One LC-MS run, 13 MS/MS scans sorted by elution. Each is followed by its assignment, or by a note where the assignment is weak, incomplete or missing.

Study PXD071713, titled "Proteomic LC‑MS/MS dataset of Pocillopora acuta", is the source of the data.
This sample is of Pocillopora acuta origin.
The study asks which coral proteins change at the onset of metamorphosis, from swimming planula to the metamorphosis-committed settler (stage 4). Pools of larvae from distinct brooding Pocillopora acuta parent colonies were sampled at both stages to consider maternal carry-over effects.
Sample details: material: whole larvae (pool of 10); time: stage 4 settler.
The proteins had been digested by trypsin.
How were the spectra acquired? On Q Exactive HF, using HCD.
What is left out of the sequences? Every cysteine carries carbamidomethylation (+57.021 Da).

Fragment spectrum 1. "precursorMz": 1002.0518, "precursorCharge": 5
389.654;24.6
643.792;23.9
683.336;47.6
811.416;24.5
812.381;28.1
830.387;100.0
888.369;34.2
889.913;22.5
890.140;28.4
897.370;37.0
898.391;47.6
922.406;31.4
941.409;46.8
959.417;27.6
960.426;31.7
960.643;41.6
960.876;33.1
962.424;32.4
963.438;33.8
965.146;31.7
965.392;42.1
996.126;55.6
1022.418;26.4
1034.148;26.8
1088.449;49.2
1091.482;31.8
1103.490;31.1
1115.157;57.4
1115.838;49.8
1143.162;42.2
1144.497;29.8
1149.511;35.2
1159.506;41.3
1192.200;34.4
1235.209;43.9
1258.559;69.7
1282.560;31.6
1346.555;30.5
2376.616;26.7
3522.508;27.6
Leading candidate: no reliable match

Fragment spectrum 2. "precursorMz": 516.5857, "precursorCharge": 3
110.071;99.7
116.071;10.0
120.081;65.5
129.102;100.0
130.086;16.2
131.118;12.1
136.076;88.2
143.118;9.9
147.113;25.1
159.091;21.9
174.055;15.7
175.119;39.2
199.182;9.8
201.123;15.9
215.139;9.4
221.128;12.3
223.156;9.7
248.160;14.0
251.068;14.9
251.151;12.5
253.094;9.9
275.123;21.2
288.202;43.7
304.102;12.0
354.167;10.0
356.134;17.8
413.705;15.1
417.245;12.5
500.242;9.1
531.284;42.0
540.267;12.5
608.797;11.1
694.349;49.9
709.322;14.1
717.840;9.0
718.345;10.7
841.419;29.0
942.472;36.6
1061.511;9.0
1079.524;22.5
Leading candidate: no confident match

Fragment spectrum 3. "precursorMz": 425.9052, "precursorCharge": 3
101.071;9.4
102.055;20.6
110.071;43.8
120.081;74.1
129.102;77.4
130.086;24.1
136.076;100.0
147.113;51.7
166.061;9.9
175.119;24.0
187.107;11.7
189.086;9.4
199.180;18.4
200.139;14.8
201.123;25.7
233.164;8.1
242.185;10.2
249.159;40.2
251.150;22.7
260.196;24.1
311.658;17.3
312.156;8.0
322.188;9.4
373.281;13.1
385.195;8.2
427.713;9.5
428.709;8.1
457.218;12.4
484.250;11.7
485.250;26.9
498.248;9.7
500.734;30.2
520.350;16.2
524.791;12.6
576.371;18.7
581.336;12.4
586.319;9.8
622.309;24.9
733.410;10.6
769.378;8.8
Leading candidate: NIRDEQFLLK [0.98]
Molecular formula: C57H94N16O17
Marked peaks: 101.07 immonium Q, 102.06 immonium E, 120.08 immonium F, 129.10 y1-18, 130.09 y1-17, 147.11 y1, 200.14 a2, 242.19 y2-18, 260.20 y2, 373.28 y3, 520.35 y4, 524.79 y8(2+), 581.34 y9(2+)

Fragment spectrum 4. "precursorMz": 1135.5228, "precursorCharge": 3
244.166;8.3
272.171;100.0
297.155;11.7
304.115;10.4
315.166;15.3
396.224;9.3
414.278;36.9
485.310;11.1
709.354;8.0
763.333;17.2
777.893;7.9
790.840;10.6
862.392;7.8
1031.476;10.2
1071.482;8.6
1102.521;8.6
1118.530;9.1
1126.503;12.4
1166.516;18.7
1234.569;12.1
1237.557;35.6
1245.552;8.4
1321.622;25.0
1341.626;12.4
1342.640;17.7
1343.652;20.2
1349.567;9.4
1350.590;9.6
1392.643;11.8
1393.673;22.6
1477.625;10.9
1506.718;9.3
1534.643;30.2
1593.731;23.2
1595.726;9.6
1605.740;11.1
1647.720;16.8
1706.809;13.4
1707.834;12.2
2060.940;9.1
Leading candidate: unidentified

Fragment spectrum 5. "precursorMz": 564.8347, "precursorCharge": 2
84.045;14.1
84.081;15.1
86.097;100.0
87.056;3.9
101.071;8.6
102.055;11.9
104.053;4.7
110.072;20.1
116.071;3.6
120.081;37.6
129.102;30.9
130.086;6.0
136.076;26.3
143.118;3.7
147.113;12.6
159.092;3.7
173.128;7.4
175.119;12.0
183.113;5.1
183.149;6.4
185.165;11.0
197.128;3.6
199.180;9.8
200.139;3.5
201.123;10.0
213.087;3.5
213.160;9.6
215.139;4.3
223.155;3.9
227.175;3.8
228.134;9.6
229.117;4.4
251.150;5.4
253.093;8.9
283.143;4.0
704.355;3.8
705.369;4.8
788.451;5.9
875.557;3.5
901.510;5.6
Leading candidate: no confident match

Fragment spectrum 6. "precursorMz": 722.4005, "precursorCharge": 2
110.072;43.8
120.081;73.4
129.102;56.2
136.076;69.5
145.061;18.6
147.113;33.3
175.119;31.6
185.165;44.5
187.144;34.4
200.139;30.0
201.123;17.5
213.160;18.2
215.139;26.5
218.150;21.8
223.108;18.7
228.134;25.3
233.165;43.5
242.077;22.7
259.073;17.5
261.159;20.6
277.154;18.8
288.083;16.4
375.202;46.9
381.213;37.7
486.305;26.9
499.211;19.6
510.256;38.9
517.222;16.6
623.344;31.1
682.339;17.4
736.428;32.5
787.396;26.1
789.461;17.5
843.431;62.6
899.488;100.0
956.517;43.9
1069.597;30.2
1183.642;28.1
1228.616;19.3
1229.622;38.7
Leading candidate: FLNLNFWHKPK [0.50]
Marked peaks: 110.07 immonium H, 120.08 immonium F, 129.10 y1-18, 147.11 y1, 233.17 a2, 261.16 b2, 375.20 b3, 956.52 y7, 1069.60 y8, 1183.64 y9
Likely also present: GSDDGIYLIEYAK [z=2] - 145.06 b2, 218.15 y2, 381.21 y3, 510.26 y4, 623.34 y5, 736.43 y6, 899.49 y7

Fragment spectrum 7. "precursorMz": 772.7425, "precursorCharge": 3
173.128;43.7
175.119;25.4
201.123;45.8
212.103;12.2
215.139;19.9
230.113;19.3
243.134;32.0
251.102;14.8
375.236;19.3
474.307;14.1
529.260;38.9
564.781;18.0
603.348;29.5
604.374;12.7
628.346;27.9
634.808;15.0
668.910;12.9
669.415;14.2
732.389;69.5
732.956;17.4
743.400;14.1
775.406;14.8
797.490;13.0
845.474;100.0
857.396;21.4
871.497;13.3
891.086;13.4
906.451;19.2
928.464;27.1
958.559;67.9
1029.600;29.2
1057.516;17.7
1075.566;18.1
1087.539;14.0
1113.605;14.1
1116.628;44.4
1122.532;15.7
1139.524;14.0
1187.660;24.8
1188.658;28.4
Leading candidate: none found

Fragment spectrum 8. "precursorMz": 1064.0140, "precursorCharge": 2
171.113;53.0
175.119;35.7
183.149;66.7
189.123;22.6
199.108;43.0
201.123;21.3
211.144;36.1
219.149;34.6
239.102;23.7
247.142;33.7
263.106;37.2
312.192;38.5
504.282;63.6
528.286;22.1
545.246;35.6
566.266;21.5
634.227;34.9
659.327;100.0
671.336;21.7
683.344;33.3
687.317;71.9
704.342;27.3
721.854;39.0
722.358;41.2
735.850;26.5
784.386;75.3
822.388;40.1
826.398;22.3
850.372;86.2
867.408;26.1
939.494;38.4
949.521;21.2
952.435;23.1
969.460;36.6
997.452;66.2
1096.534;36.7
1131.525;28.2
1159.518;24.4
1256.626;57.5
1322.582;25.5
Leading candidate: none found

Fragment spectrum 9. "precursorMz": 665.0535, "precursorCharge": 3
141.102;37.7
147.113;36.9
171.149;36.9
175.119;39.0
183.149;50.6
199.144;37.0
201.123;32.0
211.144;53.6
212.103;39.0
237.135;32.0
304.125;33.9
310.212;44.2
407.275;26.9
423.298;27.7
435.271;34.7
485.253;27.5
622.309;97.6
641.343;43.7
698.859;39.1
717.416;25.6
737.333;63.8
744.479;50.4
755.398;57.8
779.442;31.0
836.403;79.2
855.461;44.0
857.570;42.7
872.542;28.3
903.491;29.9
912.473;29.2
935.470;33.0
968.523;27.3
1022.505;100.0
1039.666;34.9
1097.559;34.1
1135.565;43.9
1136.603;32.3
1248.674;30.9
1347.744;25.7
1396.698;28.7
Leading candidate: unknown

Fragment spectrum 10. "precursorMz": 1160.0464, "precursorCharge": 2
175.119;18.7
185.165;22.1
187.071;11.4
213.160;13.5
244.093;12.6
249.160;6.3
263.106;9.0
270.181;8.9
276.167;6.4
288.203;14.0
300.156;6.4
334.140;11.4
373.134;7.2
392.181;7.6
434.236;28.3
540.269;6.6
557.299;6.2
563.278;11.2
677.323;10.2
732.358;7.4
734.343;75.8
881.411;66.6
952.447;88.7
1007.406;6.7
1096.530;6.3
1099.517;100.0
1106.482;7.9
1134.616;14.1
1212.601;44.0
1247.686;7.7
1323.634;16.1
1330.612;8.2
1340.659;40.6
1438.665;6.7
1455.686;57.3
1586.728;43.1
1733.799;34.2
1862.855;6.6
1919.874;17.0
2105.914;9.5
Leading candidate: LVGEGEFMDQLFAFGNEGTTR picked at isotope +1 [0.90]
Molecular formula: C102H152N26O34S
Marked peaks: 175.12 y1, 185.17 a2, 187.07 int. GE, 213.16 b2, 244.09 int. DQ, 270.18 b3, 276.17 y2, 334.14 int. GEF, 373.13 int. GEGE, 434.24 y4, 563.28 y5, 677.32 y6, 732.36 b7, 734.34 y7, 881.41 y8, 952.45 y9, 1099.52 y10, 1106.48 b10, 1212.60 y11, 1323.63 y12-17, 1340.66 y12, 1438.67 y13-17, 1455.69 y13, 1586.73 y14, 1733.80 y15, 1919.87 y17, 2105.91 y19

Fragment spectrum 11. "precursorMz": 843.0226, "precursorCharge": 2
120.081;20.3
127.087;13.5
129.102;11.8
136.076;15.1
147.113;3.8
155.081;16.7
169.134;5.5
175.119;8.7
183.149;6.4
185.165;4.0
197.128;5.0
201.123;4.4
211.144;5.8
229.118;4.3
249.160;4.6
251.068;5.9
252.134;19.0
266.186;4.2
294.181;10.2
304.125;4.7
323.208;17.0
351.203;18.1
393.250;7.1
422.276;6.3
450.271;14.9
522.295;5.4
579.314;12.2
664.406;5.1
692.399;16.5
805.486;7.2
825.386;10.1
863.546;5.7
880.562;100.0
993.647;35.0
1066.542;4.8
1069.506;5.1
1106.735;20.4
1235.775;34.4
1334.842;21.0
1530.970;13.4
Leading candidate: none found

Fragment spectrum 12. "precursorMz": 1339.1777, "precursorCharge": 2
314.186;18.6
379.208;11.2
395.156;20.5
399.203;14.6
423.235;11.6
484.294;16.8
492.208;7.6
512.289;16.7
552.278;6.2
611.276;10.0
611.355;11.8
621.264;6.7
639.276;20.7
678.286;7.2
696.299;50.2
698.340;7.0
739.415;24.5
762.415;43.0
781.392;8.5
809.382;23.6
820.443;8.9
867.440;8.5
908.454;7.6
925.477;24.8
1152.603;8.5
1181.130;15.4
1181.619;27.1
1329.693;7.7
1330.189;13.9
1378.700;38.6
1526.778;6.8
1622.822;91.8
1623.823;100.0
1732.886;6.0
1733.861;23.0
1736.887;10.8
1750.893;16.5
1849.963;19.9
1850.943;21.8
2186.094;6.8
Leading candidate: no reliable match

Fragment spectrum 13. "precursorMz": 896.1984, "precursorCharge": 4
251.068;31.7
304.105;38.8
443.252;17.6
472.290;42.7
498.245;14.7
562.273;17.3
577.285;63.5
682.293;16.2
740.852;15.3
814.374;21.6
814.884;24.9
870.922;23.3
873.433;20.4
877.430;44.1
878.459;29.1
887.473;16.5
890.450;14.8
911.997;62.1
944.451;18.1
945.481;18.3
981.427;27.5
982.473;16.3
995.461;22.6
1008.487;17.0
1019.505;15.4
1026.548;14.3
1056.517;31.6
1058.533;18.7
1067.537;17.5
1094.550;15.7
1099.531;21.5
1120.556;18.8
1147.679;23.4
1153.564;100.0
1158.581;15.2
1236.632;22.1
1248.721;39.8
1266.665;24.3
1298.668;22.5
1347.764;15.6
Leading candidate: none found